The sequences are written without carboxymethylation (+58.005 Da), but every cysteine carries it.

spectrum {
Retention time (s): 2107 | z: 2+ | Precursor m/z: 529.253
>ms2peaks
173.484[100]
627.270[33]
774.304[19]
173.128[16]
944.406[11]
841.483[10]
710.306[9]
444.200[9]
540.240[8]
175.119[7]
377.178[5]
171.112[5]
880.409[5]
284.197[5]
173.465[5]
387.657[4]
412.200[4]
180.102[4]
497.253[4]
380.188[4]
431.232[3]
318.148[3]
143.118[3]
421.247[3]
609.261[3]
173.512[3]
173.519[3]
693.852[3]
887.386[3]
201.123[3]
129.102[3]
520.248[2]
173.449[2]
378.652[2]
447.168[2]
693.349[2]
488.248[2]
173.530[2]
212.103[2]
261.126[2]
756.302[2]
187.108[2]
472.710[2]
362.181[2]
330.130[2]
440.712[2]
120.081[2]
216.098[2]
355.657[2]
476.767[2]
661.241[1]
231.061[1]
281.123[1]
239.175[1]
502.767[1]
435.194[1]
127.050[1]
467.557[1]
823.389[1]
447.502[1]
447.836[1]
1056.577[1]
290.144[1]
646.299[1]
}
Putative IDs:
1) LGLM(ox)SYSDR (confidence 99%)
Modifications: oxidation on M4; Molecular formula: C44H72N12O16S; Bond coverage: 8 of 8; Precursor neutral mass: 1056.491 Da; Order taken from the database: none
Fragment ions:
- 143.118: a2
- 171.112: b2
- 175.119: y1
- 284.197: b3
- 290.144: y2
- 318.148: internal GLM(ox)
- 355.657: y6-CH4SO++
- 377.178: y3
- 378.652: y6-H2O++
- 387.657: y6++
- 412.200: y7-CH4SO++
- 431.232: b4
- 435.194: y7-H2O++
- 440.712: y8-CH4SO++
- 444.200: y7++
- 472.710: y8++
- 497.253: parent-CH4SO++
- 520.248: parent-H2O++
- 540.240: y4
- 609.261: y5-H2O
- 627.270: y5
- 710.306: y6-CH4SO
- 756.302: y6-H2O
- 774.304: y6
- 823.389: y7-CH4SO
- 880.409: y8-CH4SO
- 887.386: y7
- 944.406: y8

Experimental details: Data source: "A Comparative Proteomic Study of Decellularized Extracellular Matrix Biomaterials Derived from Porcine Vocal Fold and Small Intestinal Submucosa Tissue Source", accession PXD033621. The biological source of the sample is Sus scrofa. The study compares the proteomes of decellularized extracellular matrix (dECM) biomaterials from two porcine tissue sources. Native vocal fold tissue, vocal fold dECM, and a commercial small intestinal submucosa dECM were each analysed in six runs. The sample: material: small intestinal submucosa; treatment: decellularized (commercial). Peptides were generated by digestion with trypsin. Data were collected on Orbitrap Fusion.